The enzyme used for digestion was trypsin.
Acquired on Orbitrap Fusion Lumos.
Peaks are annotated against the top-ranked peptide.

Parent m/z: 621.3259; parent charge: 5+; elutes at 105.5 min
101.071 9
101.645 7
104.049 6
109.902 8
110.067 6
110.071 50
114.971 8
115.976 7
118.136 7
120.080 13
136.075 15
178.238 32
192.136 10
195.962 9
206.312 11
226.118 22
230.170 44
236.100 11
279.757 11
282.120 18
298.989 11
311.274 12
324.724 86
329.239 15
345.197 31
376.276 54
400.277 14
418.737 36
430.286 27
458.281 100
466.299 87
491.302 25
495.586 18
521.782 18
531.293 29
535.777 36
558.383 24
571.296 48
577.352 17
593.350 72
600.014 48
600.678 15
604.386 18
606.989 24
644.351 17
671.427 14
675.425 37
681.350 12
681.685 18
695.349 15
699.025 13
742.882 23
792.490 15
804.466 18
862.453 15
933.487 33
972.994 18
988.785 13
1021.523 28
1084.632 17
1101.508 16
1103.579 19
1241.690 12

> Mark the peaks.
101.07 is Imm-Q | 110.07 is Imm-H | 120.08 is Imm-F | 136.08 is Imm-Y | 230.17 is intact tag | 329.24 is b1 | 376.28 is y1 | 418.74 is b5^2 | 466.30 is b2 | 491.30 is y2 | 495.59 is y10^3 | 531.29 is b7^2 | 604.39 is y3 | 675.43 is y4 | 681.35 is y15^3 | 681.69 is y15^3+i | 695.35 is PPYTVH internal | 742.88 is y10^2 | 804.47 is y5 | 933.49 is b14-18^2 | 972.99 is y14^2 | 1021.52 is y15^2

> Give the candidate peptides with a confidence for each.
(+229.16)-VHPIC(+57.02)PQPPYTVHQMFHEALDK(+229.16), 99%

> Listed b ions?
b1, b2, b5 and b7.

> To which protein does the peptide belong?
Long-chain-fatty-acid--CoA ligase ACSBG1 (ACSBG1, A0ABI7Z3X1), residues 162 to 183.

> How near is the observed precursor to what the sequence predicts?
m/z calculated: 621.3270. Resulting error: -1.7 ppm.

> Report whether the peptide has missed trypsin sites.
There are none.